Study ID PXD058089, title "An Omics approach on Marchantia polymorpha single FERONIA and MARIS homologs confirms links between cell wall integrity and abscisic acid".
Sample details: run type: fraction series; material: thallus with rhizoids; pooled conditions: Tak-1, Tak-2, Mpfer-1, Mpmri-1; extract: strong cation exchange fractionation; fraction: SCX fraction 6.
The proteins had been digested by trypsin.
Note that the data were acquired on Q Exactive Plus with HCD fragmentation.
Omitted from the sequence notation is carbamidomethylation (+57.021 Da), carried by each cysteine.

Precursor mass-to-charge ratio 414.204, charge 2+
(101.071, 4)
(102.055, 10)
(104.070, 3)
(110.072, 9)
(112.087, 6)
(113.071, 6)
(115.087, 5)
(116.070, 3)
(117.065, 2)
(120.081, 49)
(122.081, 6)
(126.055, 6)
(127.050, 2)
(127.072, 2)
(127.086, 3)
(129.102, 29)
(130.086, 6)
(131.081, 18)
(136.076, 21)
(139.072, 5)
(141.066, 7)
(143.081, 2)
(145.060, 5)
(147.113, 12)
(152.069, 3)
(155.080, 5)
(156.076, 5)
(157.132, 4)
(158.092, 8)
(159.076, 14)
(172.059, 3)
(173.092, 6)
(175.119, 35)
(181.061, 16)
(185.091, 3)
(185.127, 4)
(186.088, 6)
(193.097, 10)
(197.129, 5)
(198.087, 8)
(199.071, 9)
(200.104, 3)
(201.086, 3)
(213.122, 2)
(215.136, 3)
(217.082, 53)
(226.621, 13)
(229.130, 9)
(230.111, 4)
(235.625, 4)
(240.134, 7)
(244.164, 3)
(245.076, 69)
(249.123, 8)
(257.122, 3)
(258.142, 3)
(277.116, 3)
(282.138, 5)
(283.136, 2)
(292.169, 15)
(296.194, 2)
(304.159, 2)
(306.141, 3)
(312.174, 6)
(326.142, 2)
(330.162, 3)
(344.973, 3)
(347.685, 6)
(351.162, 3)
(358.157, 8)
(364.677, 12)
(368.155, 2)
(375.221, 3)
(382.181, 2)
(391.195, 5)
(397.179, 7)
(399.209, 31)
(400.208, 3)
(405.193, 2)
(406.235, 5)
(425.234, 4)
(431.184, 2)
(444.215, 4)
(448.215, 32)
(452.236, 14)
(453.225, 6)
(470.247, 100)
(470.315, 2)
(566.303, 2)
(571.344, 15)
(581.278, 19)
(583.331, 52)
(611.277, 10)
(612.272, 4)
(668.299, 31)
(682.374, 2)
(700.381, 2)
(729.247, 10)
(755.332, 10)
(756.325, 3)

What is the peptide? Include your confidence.
DEIASHR
P(correct): 0.98

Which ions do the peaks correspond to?
immonium E (102.06) | immonium H (110.07) | immonium R-17 (112.09) | IA-28 internal (157.13) | y1-17 (158.09) | y1 (175.12) | IA internal (185.13) | a2 (217.08) | y4-18^2+ (226.62) | y4^2+ (235.63) | b2 (245.08) | y5^2+ (292.17) | y2 (312.17) | a3 (330.16) | y6-18^2+ (347.69) | b3 (358.16) | y3-17 (382.18) | y3 (399.21) | y4-18 (452.24) | y4-17 (453.23) | y4 (470.25) | y5-17 (566.30) | y5 (583.33)
Probably mixed in: ASGYGSER, charge 2, m/z 413.69; its peaks: b2 (159.08) | y2 (304.16) | y3 (391.20) | y4 (448.22) | y5 (611.28) | y6 (668.30) | y7 (755.33)